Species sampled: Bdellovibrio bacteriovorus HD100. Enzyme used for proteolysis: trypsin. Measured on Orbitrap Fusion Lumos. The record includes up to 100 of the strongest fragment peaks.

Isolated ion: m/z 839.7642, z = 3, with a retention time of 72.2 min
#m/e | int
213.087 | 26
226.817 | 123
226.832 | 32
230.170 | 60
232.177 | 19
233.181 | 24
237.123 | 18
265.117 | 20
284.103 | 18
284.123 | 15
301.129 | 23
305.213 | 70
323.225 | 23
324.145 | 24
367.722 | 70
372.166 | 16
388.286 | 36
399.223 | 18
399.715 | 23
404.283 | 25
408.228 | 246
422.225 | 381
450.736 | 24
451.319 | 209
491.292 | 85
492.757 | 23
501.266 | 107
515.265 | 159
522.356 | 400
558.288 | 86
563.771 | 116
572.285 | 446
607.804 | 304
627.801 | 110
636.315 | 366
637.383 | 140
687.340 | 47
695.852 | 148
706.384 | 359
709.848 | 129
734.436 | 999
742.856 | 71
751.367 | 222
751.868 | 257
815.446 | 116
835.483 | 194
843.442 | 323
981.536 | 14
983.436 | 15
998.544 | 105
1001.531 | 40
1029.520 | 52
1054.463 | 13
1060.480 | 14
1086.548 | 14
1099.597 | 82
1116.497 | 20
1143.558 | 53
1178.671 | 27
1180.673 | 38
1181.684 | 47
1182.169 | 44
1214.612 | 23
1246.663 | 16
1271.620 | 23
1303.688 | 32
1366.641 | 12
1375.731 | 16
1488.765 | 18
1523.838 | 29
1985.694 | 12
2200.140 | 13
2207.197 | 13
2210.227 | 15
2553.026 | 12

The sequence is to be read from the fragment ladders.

A precursor at m/z 839.7642 with charge 3+ means a neutral mass of 2516.271 Da.

The y series is read from the C-terminus and starts from water plus a proton (19.018):
y1 451.319: +432.301 = K(+304.21)
y2 522.356: +71.037 = A
y3 637.383: +115.027 = D
y4 734.436: +97.053 = P
y5 835.483: +101.047 = T
y6 998.544: +163.061 = Y
y7 1099.597: +101.053 = T
y8 1246.663: +147.066 = F
y9 1303.688: +57.025 = G
y11 1488.765: +185.077 = a gap that may be A + N, or G + Q (this step gives no order)
What is left from the last y ion to MH+: 1028.51 = an unassigned stretch

b ions, from the N-terminus, starting at a proton (1.007):
b1 491.292: +490.285 = W with the terminal +304.21
b3 706.384: +215.092 = a gap that may be N + T, or Q + S (this step gives no order)
b4 843.442: +137.058 = H
b5 1029.520: +186.078 = W
b6 1143.558: +114.038 = N
b7 1214.612: +71.054 = A
b8 1271.620: +57.008 = G

That gives (+304.21)-W<215.092>HWNAGFTYTPDAK(+304.21); these steps do not settle the rest.

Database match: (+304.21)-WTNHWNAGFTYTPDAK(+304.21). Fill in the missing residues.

TN accounts for the 215.092 gap (calc. 215.091).
Whole peptide: calculated 2516.273 Da, measured 2516.271.

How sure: 99%
Peak assignments:
451.32  y1
522.36  y2
637.38  y3
734.44  y4
367.72  y4 2+
835.48  y5
998.54  y6
1099.60  y7
1246.66  y8
1303.69  y9
1488.77  y11
491.29  b1
706.38  b3
843.44  b4
422.23  b4 2+
1029.52  b5
515.27  b5 2+
1143.56  b6
572.29  b6 2+
1214.61  b7
607.80  b7 2+
1271.62  b8
636.32  b8 2+
709.85  b9 2+
563.77  b6-NH3 2+
627.80  b8-NH3 2+
751.37  b10-H2O 2+
815.45  a4
1001.53  a5
213.09  internal-PD
237.12  internal-TY-CO
265.12  internal-TY
284.12  internal-PDA
301.13  internal-WN
324.15  internal-HW
372.17  internal-WNA
305.21  cleaved tag
751.87  b10-H2O 2+ M+1